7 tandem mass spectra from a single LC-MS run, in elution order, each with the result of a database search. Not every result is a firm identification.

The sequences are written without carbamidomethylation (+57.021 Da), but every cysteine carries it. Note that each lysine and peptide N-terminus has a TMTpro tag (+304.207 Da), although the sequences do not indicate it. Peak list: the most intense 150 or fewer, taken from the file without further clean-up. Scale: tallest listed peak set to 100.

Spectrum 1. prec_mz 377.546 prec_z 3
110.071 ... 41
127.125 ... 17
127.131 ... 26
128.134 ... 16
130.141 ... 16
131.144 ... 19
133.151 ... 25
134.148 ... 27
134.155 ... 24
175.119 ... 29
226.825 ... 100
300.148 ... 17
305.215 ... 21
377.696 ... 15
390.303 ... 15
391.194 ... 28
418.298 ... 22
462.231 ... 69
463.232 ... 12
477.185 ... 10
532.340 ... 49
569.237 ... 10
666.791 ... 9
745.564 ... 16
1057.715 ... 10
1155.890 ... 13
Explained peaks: 462.231 [y4]; 532.340 [b2]; 110.071 [imm(H)]; 175.119 [y1]; 391.194 [y3]; 134.148 [reporter ion]; 127.131 [reporter ion]; 133.151 [reporter ion]; 134.155 [reporter ion]; 418.298 [b1]; 305.215 [tag ion]; 131.144 [reporter ion]; 300.148 [y5++]; 127.125 [reporter ion]; 130.141 [reporter ion]; 128.134 [reporter ion]; 390.303 [a1]; 463.232 [y4 13C]
Potential peptides: {"LNHASER": "90%"}
Calculated mass: 1129.6165 Da; Bond coverage: 5 of 6; Protein's organism: Bdellovibrio bacteriovorus

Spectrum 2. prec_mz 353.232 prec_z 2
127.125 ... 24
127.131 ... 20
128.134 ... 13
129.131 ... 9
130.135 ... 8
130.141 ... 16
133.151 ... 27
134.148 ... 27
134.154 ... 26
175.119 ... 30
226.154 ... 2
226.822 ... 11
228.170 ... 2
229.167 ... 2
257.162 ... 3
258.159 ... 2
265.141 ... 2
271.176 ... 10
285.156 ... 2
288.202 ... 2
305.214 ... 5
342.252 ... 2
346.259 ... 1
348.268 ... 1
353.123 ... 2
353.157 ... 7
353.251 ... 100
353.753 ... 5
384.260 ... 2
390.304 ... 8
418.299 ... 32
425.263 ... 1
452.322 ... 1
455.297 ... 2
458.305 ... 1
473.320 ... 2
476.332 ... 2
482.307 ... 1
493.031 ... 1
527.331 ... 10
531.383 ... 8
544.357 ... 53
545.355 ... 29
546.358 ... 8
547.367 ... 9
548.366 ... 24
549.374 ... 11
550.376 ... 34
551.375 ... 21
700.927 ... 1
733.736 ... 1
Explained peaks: -
Potential peptides: unassigned

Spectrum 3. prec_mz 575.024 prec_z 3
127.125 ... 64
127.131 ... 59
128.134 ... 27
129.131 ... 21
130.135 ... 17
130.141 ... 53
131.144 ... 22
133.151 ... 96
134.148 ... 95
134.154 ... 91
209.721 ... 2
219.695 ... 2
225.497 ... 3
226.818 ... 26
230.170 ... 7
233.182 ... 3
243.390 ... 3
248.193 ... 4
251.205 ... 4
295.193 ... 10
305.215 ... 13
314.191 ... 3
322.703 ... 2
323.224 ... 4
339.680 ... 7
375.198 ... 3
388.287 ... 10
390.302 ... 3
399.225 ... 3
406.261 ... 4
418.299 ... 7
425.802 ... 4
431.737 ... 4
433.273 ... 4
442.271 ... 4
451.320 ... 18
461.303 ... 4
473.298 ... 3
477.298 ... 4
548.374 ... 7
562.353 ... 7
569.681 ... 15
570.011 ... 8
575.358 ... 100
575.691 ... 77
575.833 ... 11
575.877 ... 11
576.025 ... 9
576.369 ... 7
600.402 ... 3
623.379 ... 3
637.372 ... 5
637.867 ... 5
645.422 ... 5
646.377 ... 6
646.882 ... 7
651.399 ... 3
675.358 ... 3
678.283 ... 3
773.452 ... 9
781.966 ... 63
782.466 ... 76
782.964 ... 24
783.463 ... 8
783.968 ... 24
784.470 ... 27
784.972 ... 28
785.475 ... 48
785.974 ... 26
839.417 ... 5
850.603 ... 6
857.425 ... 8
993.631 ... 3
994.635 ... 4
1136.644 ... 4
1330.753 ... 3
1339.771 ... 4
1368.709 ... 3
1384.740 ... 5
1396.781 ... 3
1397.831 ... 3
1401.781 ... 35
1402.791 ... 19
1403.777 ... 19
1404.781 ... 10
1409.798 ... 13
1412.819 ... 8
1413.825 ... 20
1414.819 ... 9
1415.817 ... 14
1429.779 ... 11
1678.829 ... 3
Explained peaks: -
Potential peptides: not identified

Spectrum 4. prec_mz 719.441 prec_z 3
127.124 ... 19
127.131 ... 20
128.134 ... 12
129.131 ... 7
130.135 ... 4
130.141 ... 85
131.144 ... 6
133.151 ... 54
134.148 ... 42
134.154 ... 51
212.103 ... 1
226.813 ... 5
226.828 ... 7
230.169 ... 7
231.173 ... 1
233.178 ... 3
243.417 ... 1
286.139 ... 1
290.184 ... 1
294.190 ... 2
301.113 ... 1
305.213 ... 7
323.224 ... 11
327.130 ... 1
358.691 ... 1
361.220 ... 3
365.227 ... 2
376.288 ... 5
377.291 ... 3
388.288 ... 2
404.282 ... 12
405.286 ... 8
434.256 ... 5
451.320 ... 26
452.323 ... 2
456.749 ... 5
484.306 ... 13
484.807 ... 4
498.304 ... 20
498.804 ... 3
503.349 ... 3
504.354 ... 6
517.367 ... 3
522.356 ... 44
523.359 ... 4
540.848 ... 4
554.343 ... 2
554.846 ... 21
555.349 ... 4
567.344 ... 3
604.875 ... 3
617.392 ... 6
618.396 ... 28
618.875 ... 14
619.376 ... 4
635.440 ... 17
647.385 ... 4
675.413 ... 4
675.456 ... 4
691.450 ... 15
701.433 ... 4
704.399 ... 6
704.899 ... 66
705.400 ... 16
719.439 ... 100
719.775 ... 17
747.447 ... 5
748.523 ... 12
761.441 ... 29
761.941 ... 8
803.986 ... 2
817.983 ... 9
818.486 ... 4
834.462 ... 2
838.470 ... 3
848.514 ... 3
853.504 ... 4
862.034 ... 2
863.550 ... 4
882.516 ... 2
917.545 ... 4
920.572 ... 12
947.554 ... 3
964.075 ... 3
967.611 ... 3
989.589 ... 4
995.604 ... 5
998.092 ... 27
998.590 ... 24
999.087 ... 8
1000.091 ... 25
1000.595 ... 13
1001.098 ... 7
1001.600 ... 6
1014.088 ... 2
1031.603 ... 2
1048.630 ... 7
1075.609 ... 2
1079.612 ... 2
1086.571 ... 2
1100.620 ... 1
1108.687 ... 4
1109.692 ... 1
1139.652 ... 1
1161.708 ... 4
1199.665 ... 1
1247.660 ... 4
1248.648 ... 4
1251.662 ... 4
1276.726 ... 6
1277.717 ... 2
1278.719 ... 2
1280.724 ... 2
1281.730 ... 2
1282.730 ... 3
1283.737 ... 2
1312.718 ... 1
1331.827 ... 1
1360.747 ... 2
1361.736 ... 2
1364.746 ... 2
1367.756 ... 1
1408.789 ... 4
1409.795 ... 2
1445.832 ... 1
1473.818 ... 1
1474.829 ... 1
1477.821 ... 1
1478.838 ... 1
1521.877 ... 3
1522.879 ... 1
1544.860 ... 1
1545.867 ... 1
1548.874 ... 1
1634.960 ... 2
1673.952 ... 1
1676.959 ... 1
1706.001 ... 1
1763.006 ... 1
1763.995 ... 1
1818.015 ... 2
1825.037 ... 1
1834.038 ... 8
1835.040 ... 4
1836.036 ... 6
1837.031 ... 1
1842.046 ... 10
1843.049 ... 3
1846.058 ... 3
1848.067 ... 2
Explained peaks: -
Potential peptides: no peptide assigned

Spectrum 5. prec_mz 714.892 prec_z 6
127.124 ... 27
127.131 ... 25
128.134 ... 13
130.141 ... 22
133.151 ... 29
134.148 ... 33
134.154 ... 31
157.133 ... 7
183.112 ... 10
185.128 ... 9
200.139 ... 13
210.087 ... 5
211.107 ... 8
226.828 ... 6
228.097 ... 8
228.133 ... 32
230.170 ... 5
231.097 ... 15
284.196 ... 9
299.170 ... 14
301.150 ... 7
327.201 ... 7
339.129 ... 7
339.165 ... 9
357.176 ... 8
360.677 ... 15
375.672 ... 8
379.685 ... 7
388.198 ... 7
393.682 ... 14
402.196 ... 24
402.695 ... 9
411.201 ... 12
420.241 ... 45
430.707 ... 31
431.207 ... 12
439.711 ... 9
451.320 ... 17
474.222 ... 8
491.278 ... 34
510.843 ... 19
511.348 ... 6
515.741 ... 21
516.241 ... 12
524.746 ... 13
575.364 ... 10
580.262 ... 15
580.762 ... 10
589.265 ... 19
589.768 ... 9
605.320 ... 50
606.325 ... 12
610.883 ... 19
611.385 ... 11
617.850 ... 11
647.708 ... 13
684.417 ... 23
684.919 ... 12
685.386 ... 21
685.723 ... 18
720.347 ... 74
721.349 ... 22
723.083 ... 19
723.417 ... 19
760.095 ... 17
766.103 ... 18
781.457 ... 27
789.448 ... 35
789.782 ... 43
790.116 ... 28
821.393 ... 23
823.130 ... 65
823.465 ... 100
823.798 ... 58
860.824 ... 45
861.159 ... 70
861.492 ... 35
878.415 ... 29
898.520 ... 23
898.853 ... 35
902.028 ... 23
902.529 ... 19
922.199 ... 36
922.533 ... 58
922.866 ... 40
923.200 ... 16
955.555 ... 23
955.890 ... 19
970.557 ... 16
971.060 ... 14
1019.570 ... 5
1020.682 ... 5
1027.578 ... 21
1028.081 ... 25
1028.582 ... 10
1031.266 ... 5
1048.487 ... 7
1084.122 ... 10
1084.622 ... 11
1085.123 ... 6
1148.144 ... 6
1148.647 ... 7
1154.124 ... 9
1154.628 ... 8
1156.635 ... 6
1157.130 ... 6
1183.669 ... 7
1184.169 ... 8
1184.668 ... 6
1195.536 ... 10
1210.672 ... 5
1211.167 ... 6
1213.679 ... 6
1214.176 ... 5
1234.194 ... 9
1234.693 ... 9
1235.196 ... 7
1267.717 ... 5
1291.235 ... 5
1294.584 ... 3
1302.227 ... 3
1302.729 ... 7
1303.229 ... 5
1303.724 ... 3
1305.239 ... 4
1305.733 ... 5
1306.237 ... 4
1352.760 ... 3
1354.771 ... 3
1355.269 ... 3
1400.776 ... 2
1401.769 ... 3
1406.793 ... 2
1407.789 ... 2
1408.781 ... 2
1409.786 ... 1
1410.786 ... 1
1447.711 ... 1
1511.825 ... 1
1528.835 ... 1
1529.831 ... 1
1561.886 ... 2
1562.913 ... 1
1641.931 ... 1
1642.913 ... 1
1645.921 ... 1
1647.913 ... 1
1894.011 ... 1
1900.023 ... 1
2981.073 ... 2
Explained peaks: -
Potential peptides: unidentified

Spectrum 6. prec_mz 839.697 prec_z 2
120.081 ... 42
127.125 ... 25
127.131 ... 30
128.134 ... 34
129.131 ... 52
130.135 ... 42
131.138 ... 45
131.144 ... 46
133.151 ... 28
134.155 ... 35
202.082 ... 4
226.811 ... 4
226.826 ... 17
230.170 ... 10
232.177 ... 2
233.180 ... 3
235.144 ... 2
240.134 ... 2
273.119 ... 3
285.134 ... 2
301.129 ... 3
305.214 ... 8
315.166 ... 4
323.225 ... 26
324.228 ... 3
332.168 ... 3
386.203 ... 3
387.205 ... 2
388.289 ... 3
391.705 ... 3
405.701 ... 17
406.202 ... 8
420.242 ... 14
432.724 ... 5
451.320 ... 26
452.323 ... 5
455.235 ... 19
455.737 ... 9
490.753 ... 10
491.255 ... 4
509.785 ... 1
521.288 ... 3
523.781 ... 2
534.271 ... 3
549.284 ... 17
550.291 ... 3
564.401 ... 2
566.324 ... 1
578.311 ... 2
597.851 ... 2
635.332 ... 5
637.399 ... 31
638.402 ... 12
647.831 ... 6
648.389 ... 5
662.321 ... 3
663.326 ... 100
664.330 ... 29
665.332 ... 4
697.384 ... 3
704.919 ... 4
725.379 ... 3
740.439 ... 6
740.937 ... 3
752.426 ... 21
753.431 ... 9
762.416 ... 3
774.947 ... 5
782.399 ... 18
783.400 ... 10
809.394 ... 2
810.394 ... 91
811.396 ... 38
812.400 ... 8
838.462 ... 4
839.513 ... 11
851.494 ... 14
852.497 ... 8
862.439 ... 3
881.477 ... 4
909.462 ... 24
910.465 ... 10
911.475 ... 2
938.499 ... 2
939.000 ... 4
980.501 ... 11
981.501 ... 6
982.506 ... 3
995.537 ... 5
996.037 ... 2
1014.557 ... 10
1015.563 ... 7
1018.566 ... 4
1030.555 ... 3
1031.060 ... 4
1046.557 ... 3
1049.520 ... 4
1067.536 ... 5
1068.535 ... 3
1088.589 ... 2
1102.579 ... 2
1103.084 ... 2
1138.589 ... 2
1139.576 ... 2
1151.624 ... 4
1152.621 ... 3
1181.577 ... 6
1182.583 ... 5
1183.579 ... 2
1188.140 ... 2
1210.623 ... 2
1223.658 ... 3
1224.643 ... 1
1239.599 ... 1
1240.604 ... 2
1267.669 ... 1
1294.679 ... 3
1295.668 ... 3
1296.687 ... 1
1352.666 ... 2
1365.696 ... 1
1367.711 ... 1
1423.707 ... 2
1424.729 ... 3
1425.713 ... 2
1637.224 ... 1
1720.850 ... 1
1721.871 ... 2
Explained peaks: -
Potential peptides: not identified

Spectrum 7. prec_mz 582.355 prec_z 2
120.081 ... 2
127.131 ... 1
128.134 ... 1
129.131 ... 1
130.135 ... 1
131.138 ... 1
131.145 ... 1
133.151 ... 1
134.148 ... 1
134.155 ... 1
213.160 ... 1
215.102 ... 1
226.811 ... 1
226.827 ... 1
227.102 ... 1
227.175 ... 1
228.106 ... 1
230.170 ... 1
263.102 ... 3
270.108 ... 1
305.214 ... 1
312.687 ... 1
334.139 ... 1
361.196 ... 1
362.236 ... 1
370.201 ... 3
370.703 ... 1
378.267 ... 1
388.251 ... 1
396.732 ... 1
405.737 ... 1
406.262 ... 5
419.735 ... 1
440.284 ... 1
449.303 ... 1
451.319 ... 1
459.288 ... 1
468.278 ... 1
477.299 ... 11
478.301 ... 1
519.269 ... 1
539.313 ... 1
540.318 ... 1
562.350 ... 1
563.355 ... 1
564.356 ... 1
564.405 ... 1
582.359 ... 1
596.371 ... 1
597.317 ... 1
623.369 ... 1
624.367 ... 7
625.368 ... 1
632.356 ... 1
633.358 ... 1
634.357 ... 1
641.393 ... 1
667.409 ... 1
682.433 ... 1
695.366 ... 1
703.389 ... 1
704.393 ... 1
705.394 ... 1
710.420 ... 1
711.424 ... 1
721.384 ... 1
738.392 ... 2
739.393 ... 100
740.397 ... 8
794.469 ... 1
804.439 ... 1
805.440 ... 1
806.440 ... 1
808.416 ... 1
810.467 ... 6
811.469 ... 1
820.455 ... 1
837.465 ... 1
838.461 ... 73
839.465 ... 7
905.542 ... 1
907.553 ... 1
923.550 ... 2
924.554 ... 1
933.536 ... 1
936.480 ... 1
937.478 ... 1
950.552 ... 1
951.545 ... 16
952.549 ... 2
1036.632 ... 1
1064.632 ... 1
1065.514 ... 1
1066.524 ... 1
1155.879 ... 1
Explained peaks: -
Potential peptides: no reliable match

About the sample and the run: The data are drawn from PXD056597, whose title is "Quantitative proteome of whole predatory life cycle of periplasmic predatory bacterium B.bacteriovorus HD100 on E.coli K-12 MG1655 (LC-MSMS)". Organism of origin: Bdellovibrio bacteriovorus HD100. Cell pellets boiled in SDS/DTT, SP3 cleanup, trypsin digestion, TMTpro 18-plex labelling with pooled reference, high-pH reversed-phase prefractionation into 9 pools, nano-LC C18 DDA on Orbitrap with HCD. Conditions of this sample: strain: HD100 and K-12 MG1655; material: cell pellet; genotype: wild type; medium: Ca/HEPES buffer. Proteins were digested with trypsin. Instrument of acquisition: Orbitrap Fusion Lumos.